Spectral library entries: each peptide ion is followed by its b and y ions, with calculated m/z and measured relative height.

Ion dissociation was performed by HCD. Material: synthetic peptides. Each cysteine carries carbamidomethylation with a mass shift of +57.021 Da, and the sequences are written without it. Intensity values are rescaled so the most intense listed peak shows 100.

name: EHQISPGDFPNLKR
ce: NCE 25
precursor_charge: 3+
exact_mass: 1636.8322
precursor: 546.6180
m_z: [175.119,267.109,303.214,314.200,387.735,395.167,416.298,432.696,445.248,506.230,508.251,522.285,530.341,565.801,595.283,622.343,627.394,686.373,774.462,864.385,889.489,946.510,1011.453,1043.563,1130.595]
rel_int: [7.4,52.5,1.9,67.8,100.0,28.6,1.8,4.3,3.4,1.4,16.7,65.2,14.7,70.5,23.5,40.5,87.1,58.9,14.7,44.4,3.6,6.5,13.2,13.1,6.2]
ann: ["y(1)","b(2)","y(2)","y(5)++","y(6)++","b(3)","y(3)","b(8)++","y(7)++","b(9)++","b(4)","y(9)++","y(4)","y(10)++","b(5)","y(11)++","y(5)","y(12)++","y(6)","b(8)","y(7)","y(8)","b(9)","y(9)","y(10)"]

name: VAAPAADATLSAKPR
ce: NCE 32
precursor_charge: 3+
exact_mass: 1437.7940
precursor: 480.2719
m_z: [171.113,175.119,236.156,242.150,272.172,279.672,336.214,339.203,386.737,422.256,471.304,479.769,515.288,550.807,558.336,599.333,634.852,670.370,671.420,772.468,843.505,958.532,1029.569,1100.606,1197.659]
rel_int: [90.0,3.9,1.1,14.8,17.9,6.9,4.1,1.0,4.2,9.0,15.4,12.2,33.2,45.4,51.3,100.0,22.2,4.8,25.8,27.5,19.3,23.4,25.9,17.2,1.6]
ann: ["b(2)","y(1)","y(4)++","b(3)","y(2)","y(5)++","y(6)++","b(4)","y(7)++","y(8)++","y(4)","y(9)++","y(10)++","y(11)++","y(5)","y(12)++","y(13)++","y(14)++","y(6)","y(7)","y(8)","y(9)","y(10)","y(11)","y(12)"]

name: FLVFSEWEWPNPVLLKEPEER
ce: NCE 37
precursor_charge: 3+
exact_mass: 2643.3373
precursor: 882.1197
m_z: [175.119,261.160,304.162,360.228,507.285,530.257,605.346,659.299,662.367,710.893,787.394,803.933,900.479,1013.563,1112.631,1209.684,1323.727,1420.779,1606.859,1735.901]
rel_int: [16.2,100.0,20.4,17.7,3.0,48.6,16.0,19.8,3.7,13.5,22.4,5.4,23.7,26.5,4.2,28.1,7.8,44.8,4.0,3.0]
ann: ["y(1)","b(2)","y(2)","b(3)","y(8)++","y(4)","y(10)++","y(5)","y(11)++","y(12)++","y(6)","y(13)++","y(7)","y(8)","y(9)","y(10)","y(11)","y(12)","y(13)","y(14)"]

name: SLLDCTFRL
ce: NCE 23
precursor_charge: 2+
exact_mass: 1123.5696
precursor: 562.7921
m_z: [132.102,201.123,288.203,314.207,348.679,429.234,435.271,462.734,497.245,519.276,536.319,589.265,690.313,696.350,811.377,837.381,924.461,993.482]
rel_int: [2.8,65.6,5.6,14.7,3.3,9.4,8.1,60.5,11.7,4.3,12.1,1.8,1.4,28.8,86.6,1.0,100.0,2.2]
ann: ["y(1)","b(2)","y(2)","b(3)","y(5)++","b(4)","y(3)","y(7)++","b(8)++","y(8)++","y(4)","b(5)","b(6)","y(5)","y(6)","b(7)","y(7)","b(8)"]

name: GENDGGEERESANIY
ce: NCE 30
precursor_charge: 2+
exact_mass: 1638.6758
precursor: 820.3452
m_z: [182.081,187.071,295.165,301.114,409.208,416.141,472.689,473.163,530.184,537.210,580.726,616.245,673.266,727.313,729.808,852.421,944.370,981.464,1073.413,1110.506,1160.445,1167.528,1224.549,1231.482,1339.576,1345.525,1453.619,1458.609]
rel_int: [28.5,53.1,40.6,19.6,2.0,23.2,0.8,5.8,2.2,2.5,12.8,11.5,23.9,3.5,12.8,11.7,10.3,14.4,13.1,6.8,25.6,13.9,30.2,37.3,13.9,100.0,5.2,5.8]
ann: ["y(1)","b(2)","y(2)","b(3)","y(3)","b(4)","b(9)++","b(5)","b(6)","b(10)++","b(11)++","b(12)++","b(13)++","y(13)++","b(14)++","y(7)","b(9)","y(8)","b(10)","y(9)","b(11)","y(10)","y(11)","b(12)","y(12)","b(13)","y(13)","b(14)"]

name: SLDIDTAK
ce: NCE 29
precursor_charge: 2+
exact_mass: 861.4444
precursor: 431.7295
m_z: [147.113,201.123,218.150,316.150,319.198,388.213,434.225,547.309,645.309,662.336,775.420]
rel_int: [4.1,25.0,6.8,5.8,12.7,1.4,12.3,16.7,1.8,100.0,3.3]
ann: ["y(1)","b(2)","y(2)","b(3)","y(3)","y(7)++","y(4)","y(5)","b(6)","y(6)","y(7)"]

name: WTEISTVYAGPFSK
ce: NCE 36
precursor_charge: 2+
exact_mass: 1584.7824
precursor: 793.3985
m_z: [147.113,234.145,288.134,381.213,417.177,478.266,530.261,535.287,606.325,769.388,868.456,969.504,1056.536,1169.620,1298.663,1399.710]
rel_int: [5.7,32.3,19.6,8.6,17.9,63.0,3.1,100.0,55.1,60.4,17.6,15.7,39.3,13.1,9.6,5.0]
ann: ["y(1)","y(2)","b(2)","y(3)","b(3)","y(4)","b(4)","y(5)","y(6)","y(7)","y(8)","y(9)","y(10)","y(11)","y(12)","y(13)"]

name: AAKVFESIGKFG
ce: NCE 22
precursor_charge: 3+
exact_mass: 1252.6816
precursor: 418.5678
m_z: [143.081,204.616,223.108,259.160,261.158,271.176,304.674,323.682,351.203,367.198,370.245,408.224,516.298,517.313,521.308,556.311,589.832,591.830,608.340,646.356,733.388,737.383,846.472,884.451,983.520]
rel_int: [7.5,0.4,6.7,2.0,10.8,1.7,7.9,14.6,4.1,9.1,6.0,100.0,1.2,16.3,25.4,21.8,0.8,17.3,40.3,19.1,36.0,2.9,0.7,2.0,1.1]
ann: ["b(2)","y(4)++","y(2)","b(5)++","y(5)++","b(3)","y(6)++","b(6)++","y(3)","b(7)++","b(4)","y(4)","b(10)++","b(5)","y(5)","y(10)++","b(11)++","y(11)++","y(6)","b(6)","b(7)","y(7)","b(8)","y(8)","y(9)"]

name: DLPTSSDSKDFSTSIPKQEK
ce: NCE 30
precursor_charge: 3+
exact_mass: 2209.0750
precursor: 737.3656
m_z: [147.113,229.118,276.155,315.184,326.171,404.214,465.766,509.282,582.817,629.362,640.330,704.378,742.446,747.894,805.407,829.478,848.923,892.439,930.525,942.963,991.489,1017.557,1164.626,1279.653]
rel_int: [11.1,21.7,2.5,12.8,2.2,6.6,2.9,2.8,4.3,100.0,2.9,3.2,8.0,9.6,8.6,12.1,16.5,49.9,7.5,43.6,79.3,9.5,3.6,6.7]
ann: ["y(1)","b(2)","y(2)","y(5)++","b(3)","y(3)","y(8)++","y(9)++","y(10)++","y(5)","y(11)++","y(12)++","y(6)","y(13)++","y(14)++","y(7)","y(15)++","y(16)++","y(8)","y(17)++","y(18)++","y(9)","y(10)","y(11)"]

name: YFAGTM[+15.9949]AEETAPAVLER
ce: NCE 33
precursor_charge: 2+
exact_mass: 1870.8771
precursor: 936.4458
m_z: [175.119,304.162,311.139,382.176,417.246,516.314,684.404,755.441,856.489,887.360,985.531,1114.574,1185.611,1332.646,1490.716,1561.753]
rel_int: [37.6,12.4,47.8,10.1,31.6,6.4,100.0,43.8,64.1,5.3,71.6,66.0,78.9,13.8,8.2,8.6]
ann: ["y(1)","y(2)","b(2)","b(3)","y(3)","y(4)","y(6)","y(7)","y(8)","b(8)","y(9)","y(10)","y(11)","y(12)","y(14)","y(15)"]

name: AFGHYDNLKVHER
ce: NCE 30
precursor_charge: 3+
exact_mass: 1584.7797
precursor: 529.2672
m_z: [175.119,219.113,221.114,270.648,276.134,304.162,334.696,413.193,441.220,448.259,505.773,540.289,573.291,576.257,587.304,655.834,668.384,684.344,691.283,706.341,757.879,805.326,918.410,1010.538,1046.505,1173.601]
rel_int: [24.9,15.4,5.2,8.5,3.5,4.7,7.6,5.0,42.4,10.7,6.5,60.4,4.4,2.6,49.7,16.3,22.4,100.0,6.3,4.7,8.0,10.9,15.4,8.7,3.1,10.2]
ann: ["y(1)","b(2)","y(3)++","y(4)++","b(3)","y(2)","y(5)++","b(4)","y(3)","y(7)++","y(8)++","y(4)","b(10)++","b(5)","y(9)++","y(10)++","y(5)","y(11)++","b(6)","b(12)++","y(12)++","b(7)","b(8)","y(8)","b(9)","y(9)"]

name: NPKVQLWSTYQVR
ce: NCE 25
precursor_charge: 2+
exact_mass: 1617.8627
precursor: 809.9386
m_z: [175.119,274.187,340.198,439.266,567.325,680.409,704.391,752.917,939.468,1052.552,1180.611,1279.679]
rel_int: [46.4,13.3,15.5,39.4,20.9,28.7,100.0,18.5,38.0,21.8,70.1,28.9]
ann: ["y(1)","y(2)","b(3)","b(4)","b(5)","b(6)","y(11)++","y(12)++","y(7)","y(8)","y(9)","y(10)"]